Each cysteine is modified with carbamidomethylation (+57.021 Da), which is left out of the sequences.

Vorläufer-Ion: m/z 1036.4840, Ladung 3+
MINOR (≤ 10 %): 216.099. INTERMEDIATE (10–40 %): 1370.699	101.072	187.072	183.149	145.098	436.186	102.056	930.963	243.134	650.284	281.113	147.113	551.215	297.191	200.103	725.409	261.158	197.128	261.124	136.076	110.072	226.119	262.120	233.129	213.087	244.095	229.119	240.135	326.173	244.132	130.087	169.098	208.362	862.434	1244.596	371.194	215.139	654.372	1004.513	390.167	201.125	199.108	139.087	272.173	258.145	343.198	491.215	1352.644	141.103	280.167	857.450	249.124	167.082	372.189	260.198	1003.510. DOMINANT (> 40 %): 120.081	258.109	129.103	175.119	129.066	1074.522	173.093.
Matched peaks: 147.113 y1, 436.186 y3, 551.215 y4, 650.284 y5, 862.434 y7, 1074.522 y9, 1370.699 y12, 930.963 y16^2+, 129.066 b2, 258.109 b3, 371.194 b4, 129.103 y1-H2O, 130.087 y1-NH3, 258.145 y2-H2O, 101.072 a2, 343.198 a4, 297.191 internal-PAK, 326.173 internal-PDL, 372.189 internal-TGVN, 390.167 internal-PYE, 491.215 internal-PYET, 102.056 immonium E, 120.081 immonium F, 136.076 immonium Y
Top hit: AGEIENFTGVNDPYETPAKPDLVVDCEK, probability 90%
PTMs: only the fixed ones
Formula: C135H207N33O49S
Precursor error: -4.5 ppm
Share of listed intensity explained: 51%
Cleavages seen: 11 of 27
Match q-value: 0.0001
From protein: Sulfate adenylyltransferase (cys-11, Q7SE75)
Species: Neurospora crassa

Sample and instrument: The sample originates from Neurospora crassa. The protein sample was treated with trypsin for digestion. Instrument for these spectra: Q Exactive.